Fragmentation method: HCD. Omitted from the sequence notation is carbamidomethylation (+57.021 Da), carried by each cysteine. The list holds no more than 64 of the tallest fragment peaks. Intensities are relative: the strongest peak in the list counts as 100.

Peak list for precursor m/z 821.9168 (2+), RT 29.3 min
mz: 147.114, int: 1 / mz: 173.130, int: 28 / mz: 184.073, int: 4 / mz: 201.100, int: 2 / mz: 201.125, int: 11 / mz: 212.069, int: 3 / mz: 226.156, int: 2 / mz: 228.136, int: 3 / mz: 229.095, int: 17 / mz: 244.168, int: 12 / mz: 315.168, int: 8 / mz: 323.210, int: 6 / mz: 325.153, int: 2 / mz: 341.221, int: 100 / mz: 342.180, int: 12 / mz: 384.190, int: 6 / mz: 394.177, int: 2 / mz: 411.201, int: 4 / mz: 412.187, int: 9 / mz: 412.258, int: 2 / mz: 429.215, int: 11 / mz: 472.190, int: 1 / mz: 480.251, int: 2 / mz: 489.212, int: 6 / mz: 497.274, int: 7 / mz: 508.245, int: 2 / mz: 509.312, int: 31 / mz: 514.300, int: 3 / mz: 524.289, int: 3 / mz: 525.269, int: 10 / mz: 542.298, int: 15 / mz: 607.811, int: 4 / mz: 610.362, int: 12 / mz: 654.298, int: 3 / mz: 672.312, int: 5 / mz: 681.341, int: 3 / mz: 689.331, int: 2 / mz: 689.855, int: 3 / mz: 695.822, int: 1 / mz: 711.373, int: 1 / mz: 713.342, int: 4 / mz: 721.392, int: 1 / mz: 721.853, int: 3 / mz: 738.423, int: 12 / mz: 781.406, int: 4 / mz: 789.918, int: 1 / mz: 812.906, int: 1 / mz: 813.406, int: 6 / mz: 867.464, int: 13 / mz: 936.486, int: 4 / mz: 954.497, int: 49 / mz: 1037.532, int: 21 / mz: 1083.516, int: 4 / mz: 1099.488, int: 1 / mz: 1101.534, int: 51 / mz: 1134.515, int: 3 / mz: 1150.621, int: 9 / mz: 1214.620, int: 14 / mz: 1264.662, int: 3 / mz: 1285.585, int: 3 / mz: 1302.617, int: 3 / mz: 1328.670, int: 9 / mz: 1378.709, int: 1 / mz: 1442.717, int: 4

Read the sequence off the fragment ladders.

Precursor m/z 821.9168, charge 2+, neutral mass 1641.819 Da.

y ladder (C-terminus first), start = water + proton (19.018):
y1 147.114: +128.096 = K
y2 244.168: +97.054 = P
y3 341.221: +97.053 = P
y4 412.258: +71.037 = A
y5 509.312: +97.054 = P
y6 610.362: +101.050 = T
y7 738.423: +128.061 = Q
y8 867.464: +129.041 = E
y9 954.497: +87.033 = S
y10 1101.534: +147.037 = M(+15.99)
y11 1214.620: +113.086 = L/I
y12 1328.670: +114.050 = N
y13 1442.717: +114.047 = N
The last y ion falls 200.11 short of MH+, which corresponds to possibly L/I + S, or T + V (order not shown)

Reading the b ions from the N-terminus, with a proton (1.007) as the start:
b2 201.125: +200.118 = possibly L/I + S, or T + V (order not shown)
b3 315.168: +114.043 = N
b4 429.215: +114.047 = N
b5 542.298: +113.083 = L/I
b6 689.331: +147.033 = M(+15.99)
b? 1134.515: +445.184 = residues left unassigned
b? 1302.617: +168.102 = possibly A + P (order not shown)
Gap from the last b ion to MH+ - H2O: 322.20 = residues left unassigned

Combined: {200.118}NNLM[Oxidation]SEQTPAPPK. These steps give only the mass of each gap. L stands for leucine or isoleucine, which have the same mass.

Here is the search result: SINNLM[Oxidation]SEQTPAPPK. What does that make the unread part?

Gap 200.118 -> SI (200.116)
Calculated mass 1641.803 Da; observed 1641.819 Da.

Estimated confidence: 99%
Assigned peaks:
mz,ion
147.114,y1
244.168,y2
341.221,y3
412.258,y4
509.312,y5
610.362,y6
738.423,y7
867.464,y8
954.497,y9
1101.534,y10
1214.620,y11
607.811,y11++
1328.670,y12
1442.717,y13
721.853,y13++
201.125,b2
315.168,b3
429.215,b4
542.298,b5
689.331,b6
1134.515,b10
1302.617,b12
226.156,y2-H2O
323.210,y3-H2O
721.392,y7-NH3
936.486,y9-H2O
1037.532,y10-CH4SO
1083.516,y10-H2O
1150.621,y11-CH4SO
1264.662,y12-CH4SO
1378.709,y13-CH4SO
689.855,y13-CH4SO++
713.342,y13-NH3++
411.201,b4-H2O
412.187,b4-NH3
524.289,b5-H2O
525.269,b5-NH3
672.312,b6-NH3
1285.585,b12-NH3
173.130,a2
514.300,a5
789.918,precursor-CH4SO++
812.906,precursor-H2O++
813.406,precursor-NH3++
201.100,int(NN-CO)
228.136,int(IN)
229.095,int(NN)
342.180,int(INN)